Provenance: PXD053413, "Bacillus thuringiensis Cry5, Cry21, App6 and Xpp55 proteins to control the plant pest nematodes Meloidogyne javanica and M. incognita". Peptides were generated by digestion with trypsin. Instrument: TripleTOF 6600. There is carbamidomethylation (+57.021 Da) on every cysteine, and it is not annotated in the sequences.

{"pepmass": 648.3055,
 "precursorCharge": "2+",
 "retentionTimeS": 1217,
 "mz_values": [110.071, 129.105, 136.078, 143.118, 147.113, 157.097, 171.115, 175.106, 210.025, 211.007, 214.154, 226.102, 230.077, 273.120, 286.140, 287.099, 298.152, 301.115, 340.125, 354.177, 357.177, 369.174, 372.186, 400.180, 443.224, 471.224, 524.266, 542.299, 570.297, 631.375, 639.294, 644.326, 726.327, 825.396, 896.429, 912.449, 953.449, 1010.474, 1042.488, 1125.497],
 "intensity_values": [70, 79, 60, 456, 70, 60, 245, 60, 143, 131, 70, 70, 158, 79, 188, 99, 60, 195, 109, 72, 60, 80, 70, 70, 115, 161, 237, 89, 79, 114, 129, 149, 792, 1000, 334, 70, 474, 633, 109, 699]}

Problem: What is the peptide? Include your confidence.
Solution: GLDGGAVSDMAFR [0.99]

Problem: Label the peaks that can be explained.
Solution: a2 at 143.118 | b2 at 171.115 | internal DGG at 230.077 | b3 at 286.140 | internal DGGA at 301.115 | a5 at 372.186 | b5 at 400.180 | a6 at 443.224 | b6 at 471.224 | y4 at 524.266 | b7 at 570.297 | y5 at 639.294 | y6 at 726.327 | y7 at 825.396 | y8 at 896.429 | y9 at 953.449 | y10 at 1010.474 | y11 at 1125.497

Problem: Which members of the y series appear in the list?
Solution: y4, y5, y6, y7, y8, y9, y10 and y11.

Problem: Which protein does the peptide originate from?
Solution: DUF3243 domain-containing protein (ymfJ, A0A9X6TVM3), residues 25 to 37 (other genes whose proteins hold it: 3).